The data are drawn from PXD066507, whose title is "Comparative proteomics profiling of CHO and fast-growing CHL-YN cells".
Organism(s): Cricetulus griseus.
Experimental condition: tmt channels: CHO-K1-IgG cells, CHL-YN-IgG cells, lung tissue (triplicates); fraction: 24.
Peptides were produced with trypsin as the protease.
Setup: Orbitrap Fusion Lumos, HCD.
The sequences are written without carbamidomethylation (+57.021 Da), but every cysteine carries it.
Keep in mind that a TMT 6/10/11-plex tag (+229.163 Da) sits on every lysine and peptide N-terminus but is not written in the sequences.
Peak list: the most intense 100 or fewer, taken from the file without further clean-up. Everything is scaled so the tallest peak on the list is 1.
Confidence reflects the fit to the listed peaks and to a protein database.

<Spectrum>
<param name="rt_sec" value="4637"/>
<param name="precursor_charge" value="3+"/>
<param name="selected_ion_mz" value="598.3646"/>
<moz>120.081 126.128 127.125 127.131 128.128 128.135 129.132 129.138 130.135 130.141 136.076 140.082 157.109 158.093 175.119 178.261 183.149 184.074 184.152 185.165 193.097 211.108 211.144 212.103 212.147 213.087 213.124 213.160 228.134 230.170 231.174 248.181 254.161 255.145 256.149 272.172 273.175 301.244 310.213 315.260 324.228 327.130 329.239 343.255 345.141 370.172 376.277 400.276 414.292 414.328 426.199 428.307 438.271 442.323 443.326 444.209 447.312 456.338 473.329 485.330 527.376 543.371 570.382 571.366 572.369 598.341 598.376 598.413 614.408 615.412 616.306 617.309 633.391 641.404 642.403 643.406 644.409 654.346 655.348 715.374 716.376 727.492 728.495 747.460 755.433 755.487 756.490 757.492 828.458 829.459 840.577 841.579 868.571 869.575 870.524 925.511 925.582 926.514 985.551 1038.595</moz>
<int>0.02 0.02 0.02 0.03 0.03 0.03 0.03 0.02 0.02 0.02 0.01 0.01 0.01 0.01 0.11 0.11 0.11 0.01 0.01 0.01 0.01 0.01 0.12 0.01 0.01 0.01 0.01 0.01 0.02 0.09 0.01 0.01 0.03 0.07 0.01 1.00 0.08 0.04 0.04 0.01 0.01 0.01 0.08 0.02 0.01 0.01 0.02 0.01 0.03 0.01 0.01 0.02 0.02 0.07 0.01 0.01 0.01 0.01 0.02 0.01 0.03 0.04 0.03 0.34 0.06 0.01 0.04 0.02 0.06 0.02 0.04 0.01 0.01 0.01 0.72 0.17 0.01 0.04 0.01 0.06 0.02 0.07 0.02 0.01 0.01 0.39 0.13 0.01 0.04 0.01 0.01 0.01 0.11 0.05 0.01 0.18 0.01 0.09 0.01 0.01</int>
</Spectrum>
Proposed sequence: VLEAILPLVQTDPR (99%)
Modified residues: only the fixed ones | Precursor mass error: +3.3 ppm | Matched intensity: 90%
Peak annotations: 272.172 (y2), 642.403 (b4), 755.487 (b5), 571.366 (b3), 925.511 (y8), 643.406 (b4+i), 756.490 (b5+i), 211.144 (int. LP), 868.571 (b6), 183.149 (int. LP-CO), 175.119 (y1), 230.170 (intact tag), 926.514 (y8+i), 329.239 (b1), 273.175 (y2+i), 727.492 (a5), 442.323 (b2), 255.145 (y2-NH3), 572.369 (b3+i), 715.374 (y6), 614.408 (a4), 869.575 (b6+i), 301.244 (a1), 654.346 (int. PLVQTD), 310.213 (int. PLV), 616.306 (y5), 828.458 (y7), 543.371 (a3), 254.161 (y2-H2O), 128.128 (reporter), 129.132 (reporter), 127.131 (reporter), 128.135 (reporter), 228.134 (int. VQ), 126.128 (reporter), 127.125 (reporter), 728.495 (a5+i), 129.138 (reporter), 130.135 (reporter), 438.271 (int. PLVQ), 130.141 (reporter), 615.412 (a4+i), 716.376 (y6+i), 655.348 (int. PLVQTD+i), 327.130 (int. QTD-H2O), 158.093 (y1-NH3), 829.459 (y7+i), 444.209 (int. VQTD), 1038.595 (y9), 345.141 (int. QTD), 184.152 (int. LP-CO+i), 840.577 (a6), 443.326 (b2+i), 324.228 (int. ILP), 757.492 (b5+2i), 617.309 (y5+i), 414.328 (a2), 644.409 (b4+2i), 212.147 (int. LP+i), 256.149 (y2-NH3+i), 370.172 (y3-NH3), 157.109 (y1-H2O), 213.087 (int. DP), 185.165 (int. LV-CO), 213.160 (int. LV), 231.174 (intact tag+i), 841.579 (a6+i)